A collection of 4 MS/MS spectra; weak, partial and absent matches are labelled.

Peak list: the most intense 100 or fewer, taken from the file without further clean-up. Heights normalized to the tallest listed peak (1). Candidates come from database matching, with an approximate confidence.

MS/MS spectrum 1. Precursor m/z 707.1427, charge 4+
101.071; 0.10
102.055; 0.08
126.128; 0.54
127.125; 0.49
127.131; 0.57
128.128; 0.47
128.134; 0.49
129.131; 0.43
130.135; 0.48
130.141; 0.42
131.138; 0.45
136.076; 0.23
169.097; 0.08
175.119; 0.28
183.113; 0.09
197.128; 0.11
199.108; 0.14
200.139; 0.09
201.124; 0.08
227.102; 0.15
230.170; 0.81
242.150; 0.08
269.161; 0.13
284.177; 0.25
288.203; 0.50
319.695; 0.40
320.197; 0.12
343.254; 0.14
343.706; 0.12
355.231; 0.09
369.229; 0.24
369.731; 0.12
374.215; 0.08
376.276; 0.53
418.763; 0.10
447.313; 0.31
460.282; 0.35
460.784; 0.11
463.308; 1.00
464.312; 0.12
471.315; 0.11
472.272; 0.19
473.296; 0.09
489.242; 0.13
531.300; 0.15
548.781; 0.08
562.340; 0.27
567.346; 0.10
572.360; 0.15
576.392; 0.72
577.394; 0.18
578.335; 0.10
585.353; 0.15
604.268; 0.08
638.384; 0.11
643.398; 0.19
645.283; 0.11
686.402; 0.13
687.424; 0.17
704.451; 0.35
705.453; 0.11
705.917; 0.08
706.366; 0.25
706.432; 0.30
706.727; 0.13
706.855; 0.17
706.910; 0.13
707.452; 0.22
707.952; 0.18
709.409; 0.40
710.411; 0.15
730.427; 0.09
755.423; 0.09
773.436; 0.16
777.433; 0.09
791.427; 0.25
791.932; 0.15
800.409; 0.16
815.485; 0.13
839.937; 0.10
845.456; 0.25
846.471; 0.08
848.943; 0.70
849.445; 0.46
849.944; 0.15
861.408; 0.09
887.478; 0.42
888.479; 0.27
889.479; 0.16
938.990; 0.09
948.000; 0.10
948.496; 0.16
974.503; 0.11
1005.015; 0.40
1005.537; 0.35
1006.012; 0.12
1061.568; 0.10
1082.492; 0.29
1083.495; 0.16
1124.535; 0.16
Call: (+229.16)-LQTASDESYK(+229.16)DPTNIQLSK(+229.16)
How sure: 99%
PTMs: a TMT 6/10/11-plex tag on the N-terminus, a TMT 6/10/11-plex tag on K10 and a TMT 6/10/11-plex tag on K19
Chemical formula: C115[13C]12H208N27[15N]3O41
Theoretical neutral mass: 2824.5427 Da
Precursor error: -0.4 ppm
From protein: Spectrin alpha chain, non-erythrocytic 1 (Sptan1, A0A0G2JTH0)
Protein's organism: Rattus norvegicus
Observed mass: 2824.542 Da
Identified fragments: Imm-Q (101.071), Imm-E (102.055), tag reporter (126.128), tag reporter (127.125), tag reporter (127.131), tag reporter (128.128), tag reporter (128.134), tag reporter (129.131), tag reporter (130.135), tag reporter (130.141), tag reporter (131.138), Imm-Y (136.076), tag ion (230.170), b1 (343.254), int(IQL) (355.231), y1 (376.276), y2 (463.308), y2 isotope (464.312), b2 (471.315), b3 (572.360), y3 (576.392), y3 isotope (577.394), b4 (643.398), y4-NH3 (687.424), y4 (704.451), y4 isotope (705.453), b5 (730.427), b10^2+ (791.427), b10^2+ isotope (791.932), b11-H2O^2+ (839.937), b6 (845.456), b11^2+ (848.943), b11^2+ isotope (849.445), b11^2+ 2nd isotope (849.944), b13-H2O^2+ (938.990), b13^2+ (948.000), b13^2+ isotope (948.496), b7 (974.503), b14^2+ (1005.015)

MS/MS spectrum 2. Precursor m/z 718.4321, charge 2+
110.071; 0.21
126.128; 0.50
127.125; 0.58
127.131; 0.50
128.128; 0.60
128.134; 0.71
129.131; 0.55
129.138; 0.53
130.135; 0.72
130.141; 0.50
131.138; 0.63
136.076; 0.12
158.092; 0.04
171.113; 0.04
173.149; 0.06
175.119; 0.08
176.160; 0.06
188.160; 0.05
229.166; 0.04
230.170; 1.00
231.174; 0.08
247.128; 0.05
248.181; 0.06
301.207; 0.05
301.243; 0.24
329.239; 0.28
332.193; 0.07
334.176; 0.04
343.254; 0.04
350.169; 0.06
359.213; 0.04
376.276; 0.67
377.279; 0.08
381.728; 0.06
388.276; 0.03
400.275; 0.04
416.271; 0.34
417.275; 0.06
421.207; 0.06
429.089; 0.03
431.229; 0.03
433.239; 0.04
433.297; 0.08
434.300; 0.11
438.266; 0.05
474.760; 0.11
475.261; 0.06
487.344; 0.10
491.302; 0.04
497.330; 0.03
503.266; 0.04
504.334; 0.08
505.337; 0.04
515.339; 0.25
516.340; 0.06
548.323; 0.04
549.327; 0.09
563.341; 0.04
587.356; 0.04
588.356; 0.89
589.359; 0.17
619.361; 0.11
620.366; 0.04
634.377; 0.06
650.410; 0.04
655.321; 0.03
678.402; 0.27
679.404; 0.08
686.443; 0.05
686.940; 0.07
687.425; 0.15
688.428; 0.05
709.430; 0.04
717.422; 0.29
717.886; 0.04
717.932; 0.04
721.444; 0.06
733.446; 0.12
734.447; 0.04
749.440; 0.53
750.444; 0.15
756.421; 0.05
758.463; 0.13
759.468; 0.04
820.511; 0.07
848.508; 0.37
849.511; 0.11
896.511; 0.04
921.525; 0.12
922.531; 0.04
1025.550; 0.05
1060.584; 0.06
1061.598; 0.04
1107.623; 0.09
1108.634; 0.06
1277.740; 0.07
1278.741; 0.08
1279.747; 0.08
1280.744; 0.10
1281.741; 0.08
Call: (+229.16)-VSVYAVPDK(+229.16)
How sure: 99%
PTMs: a TMT 6/10/11-plex tag on the N-terminus and a TMT 6/10/11-plex tag on K9
Chemical formula: C61[13C]8H112N12[15N]2O18
Theoretical neutral mass: 1434.8488 Da
Precursor error: +0.6 ppm
From protein: Endoplasmic reticulum aminopeptidase 1 (Erap1, Q9JJ22)
Protein's organism: Rattus norvegicus
Observed mass: 1434.850 Da
Identified fragments: tag reporter (126.128), tag reporter (127.125), tag reporter (127.131), tag reporter (128.128), tag reporter (128.134), tag reporter (129.131), tag reporter (129.138), tag reporter (130.135), tag reporter (130.141), tag reporter (131.138), Imm-Y (136.076), int(AV) (171.113), tag ion (230.170), tag ion isotope (231.174), a1 (301.243), b1 (329.239), int(VYA) (334.176), int(SVY) (350.169), y1 (376.276), y1 isotope (377.279), a2 (388.276), b2 (416.271), b2 isotope (417.275), int(SVYA) (421.207), int(YAVP) (431.229), a3 (487.344), y2 (491.302), b3-H2O (497.330), b3 (515.339), b3 isotope (516.340), y3 (588.356), y3 isotope (589.359), a4 (650.410), b4 (678.402), b4 isotope (679.404), y4 (687.425), y4 isotope (688.428), p-H2O^2+ (709.430), a5 (721.444), b5 (749.440), b5 isotope (750.444), y5 (758.463), y5 isotope (759.468), a6 (820.511), b6 (848.508), b6 isotope (849.511), y6 (921.525), y6 isotope (922.531), b8 (1060.584), y8 (1107.623), y8 isotope (1108.634)

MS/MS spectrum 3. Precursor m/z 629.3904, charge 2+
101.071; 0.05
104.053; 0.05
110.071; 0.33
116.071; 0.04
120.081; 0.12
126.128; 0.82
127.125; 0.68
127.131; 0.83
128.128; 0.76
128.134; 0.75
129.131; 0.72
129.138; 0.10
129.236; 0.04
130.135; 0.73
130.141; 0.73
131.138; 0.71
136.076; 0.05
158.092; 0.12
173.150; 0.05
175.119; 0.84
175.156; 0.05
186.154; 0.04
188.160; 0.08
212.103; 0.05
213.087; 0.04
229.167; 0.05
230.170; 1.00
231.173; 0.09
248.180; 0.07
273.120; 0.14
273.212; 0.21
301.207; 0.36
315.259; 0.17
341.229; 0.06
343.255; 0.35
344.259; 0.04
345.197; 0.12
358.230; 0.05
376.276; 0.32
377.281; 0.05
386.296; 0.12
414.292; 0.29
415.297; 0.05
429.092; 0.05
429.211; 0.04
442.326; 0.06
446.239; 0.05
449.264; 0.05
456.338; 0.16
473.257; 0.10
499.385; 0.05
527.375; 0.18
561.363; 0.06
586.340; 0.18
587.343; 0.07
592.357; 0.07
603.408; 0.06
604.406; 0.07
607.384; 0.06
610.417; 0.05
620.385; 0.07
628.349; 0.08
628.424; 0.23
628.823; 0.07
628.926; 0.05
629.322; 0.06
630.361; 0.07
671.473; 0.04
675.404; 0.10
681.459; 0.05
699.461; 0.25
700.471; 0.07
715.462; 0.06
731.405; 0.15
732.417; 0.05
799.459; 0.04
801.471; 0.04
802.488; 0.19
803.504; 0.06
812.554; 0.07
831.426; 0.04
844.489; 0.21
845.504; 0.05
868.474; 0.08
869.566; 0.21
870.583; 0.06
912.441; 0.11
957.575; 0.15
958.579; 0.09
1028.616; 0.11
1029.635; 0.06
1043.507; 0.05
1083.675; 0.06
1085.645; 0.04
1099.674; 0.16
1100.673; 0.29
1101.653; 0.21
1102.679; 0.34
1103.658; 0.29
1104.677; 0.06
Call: (+229.16)-AIITALGVDR
How sure: 99%
PTMs: a TMT 6/10/11-plex tag on the N-terminus
Chemical formula: C53[13C]4H101N14[15N]O16
Theoretical neutral mass: 1256.7655 Da
Precursor error: +0.6 ppm
Observed mass: 1256.766 Da
Identified fragments: tag reporter (126.128), tag reporter (127.125), tag reporter (127.131), tag reporter (128.128), tag reporter (128.134), tag reporter (129.131), tag reporter (129.138), tag reporter (130.135), tag reporter (130.141), tag reporter (131.138), y1-NH3 (158.092), y1 (175.119), tag ion (230.170), tag ion isotope (231.173), y2-NH3 (273.120), a1 (273.212), b1 (301.207), a2 (386.296), b2 (414.292), b2 isotope (415.297), y4-NH3 (429.211), y4 (446.239), a3 (499.385), b3 (527.375), b4-H2O (610.417), p-H2O^2+ (620.385), b5 (699.461), b5 isotope (700.471), y7 (731.405), y8 (844.489), b7 (869.566), y9 (957.575), y9 isotope (958.579)

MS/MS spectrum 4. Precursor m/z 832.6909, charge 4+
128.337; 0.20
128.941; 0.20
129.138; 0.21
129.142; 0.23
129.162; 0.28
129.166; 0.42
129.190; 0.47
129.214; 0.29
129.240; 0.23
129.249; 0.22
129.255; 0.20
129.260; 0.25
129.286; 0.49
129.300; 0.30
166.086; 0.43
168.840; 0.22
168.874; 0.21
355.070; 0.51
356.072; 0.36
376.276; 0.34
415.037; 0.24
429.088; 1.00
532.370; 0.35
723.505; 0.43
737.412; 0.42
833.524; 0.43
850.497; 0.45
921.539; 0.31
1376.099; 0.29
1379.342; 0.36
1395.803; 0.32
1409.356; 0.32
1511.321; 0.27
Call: (+229.16)-GSVTYIAPPGNYDASDVVLELEFEGVK(+229.16)
How sure: 60%
Observed mass: 3326.734 Da
Identified fragments: tag reporter (129.138), tag reporter (129.142), y1 (376.276), y3 (532.370), b5 (737.412), b6 (850.497), b7 (921.539)

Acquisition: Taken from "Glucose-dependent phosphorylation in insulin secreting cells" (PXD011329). The sample under study is from Rattus norvegicus. The digest was prepared with trypsin. The spectra were recorded on LTQ Orbitrap Elite.